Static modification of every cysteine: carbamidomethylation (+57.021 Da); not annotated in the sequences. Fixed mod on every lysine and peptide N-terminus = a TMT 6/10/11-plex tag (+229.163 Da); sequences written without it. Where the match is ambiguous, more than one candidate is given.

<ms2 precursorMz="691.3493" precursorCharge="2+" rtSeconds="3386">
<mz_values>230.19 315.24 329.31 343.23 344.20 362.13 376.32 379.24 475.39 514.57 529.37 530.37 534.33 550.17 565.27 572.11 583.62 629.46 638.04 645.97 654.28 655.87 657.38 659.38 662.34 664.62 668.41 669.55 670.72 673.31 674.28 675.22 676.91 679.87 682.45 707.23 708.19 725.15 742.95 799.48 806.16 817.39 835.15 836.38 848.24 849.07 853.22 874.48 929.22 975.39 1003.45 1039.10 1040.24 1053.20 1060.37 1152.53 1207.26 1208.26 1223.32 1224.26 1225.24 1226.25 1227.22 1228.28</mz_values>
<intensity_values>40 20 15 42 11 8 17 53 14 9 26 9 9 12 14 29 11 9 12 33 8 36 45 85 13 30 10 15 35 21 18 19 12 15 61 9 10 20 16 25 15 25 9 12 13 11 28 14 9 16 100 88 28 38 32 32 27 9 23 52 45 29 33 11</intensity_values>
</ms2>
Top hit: LWQCGEGFR
Estimated probability: 99%
Mass error: +2.1 ppm
Share of listed intensity explained: 43%
Bond coverage: 7 of 8
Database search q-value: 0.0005
Protein: U3 small nucleolar RNA-interacting protein 2 (RRP9, O43818)
Order not shown by the fragments: F8-R9
Interpreted peaks: b6 at 1003.45; y8 at 1039.10; parent-H2O^2 at 682.45; y3 at 379.24; b3 at 657.38; b1 at 343.23; b7 at 1060.37; y8 13C at 1040.24; y7 at 853.22; b2 at 529.37; b4 at 817.39; b4-H2O at 799.48; a1 at 315.24; y6 at 725.15; b5 at 874.48; y5 at 565.27; y7-NH3 at 836.38; y6-NH3 at 708.19; a3 at 629.46; y6-H2O at 707.23; b2 13C at 530.37; y3-NH3 at 362.13

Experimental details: Species of origin: Homo sapiens. Recorded for this sample: run type: fraction series; material: hiPSC-derived pancreatic endocrine cells and adult pancreatic islets (mixed in TMT pool); extract: basic pH reversed-phase peptide fraction. enzyme=trypsin. Fragmentation was carried out by CID, with Orbitrap Fusion as the instrument. MS2 resolution: low (0.5 m/z tolerance).